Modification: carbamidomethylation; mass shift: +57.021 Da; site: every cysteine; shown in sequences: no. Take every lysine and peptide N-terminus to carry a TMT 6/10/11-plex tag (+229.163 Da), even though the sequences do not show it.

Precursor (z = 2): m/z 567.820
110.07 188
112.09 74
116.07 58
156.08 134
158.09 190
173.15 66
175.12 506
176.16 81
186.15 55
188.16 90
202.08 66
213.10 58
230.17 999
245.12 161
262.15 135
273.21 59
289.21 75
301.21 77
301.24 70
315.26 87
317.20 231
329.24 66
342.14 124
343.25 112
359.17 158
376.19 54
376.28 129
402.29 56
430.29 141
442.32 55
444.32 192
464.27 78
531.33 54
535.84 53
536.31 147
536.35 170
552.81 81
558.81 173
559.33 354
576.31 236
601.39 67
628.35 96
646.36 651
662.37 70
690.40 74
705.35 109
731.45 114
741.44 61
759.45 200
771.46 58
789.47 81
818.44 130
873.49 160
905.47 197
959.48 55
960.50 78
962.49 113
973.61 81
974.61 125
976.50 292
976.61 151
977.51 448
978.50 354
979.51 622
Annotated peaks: {"whole tag": 230.17, "b(4)": 646.36, "y(1)": 175.12, "b(3)": 559.33, "y(5)": 576.31, "b(1)": 317.20, "b(5)": 759.45, "y(1)-NH3": 158.09, "precursor-H2O 2+": 558.81, "y(2)-NH3": 245.12, "b(6)": 873.49, "y(3)-NH3": 359.17, "b(2)": 430.29, "y(2)": 262.15, "y(7)": 818.44, "a(5)": 731.45, "y(6)": 705.35, "b(4)-H2O": 628.35, "a(1)": 289.21, "imm R-NH3": 112.09, "b(5)-H2O": 741.44, "a(2)": 402.29, "y(3)": 376.19, "a(3)": 531.33}
Candidate: SLESINSR
Est. probability: 0.99
Elemental formula: C44[13C]4H84N13[15N]O17
Theoretical neutral mass: 1133.6243 Da
Bonds covered: 7 of 7
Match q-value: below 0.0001
Residues whose order the peaks leave open: none

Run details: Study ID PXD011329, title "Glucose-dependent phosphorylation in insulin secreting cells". Sampled organism(s): Rattus norvegicus. The study asks how glucose stimulation changes protein phosphorylation and kinase activity over time in insulin-secreting rat beta-cells. INS-1E cells were exposed to high glucose (16.7 mM) or kept at low glucose (2.5 mM) for 5, 30 and 60 min. Samples were TMT10plex-multiplexed, so each run holds several conditions, and both phospho-enriched and non-enriched fractions were analysed. Conditions of this sample: strain: INS-1E; material: cell lysate; medium: Krebs-Ringer bicarbonate HEPES buffer; multiplexed conditions: high glucose 16.7 mM and low glucose 2.5 mM at 5, 30 and 60 min. Peptides were generated by digestion with trypsin. Instrument = LTQ Orbitrap Elite.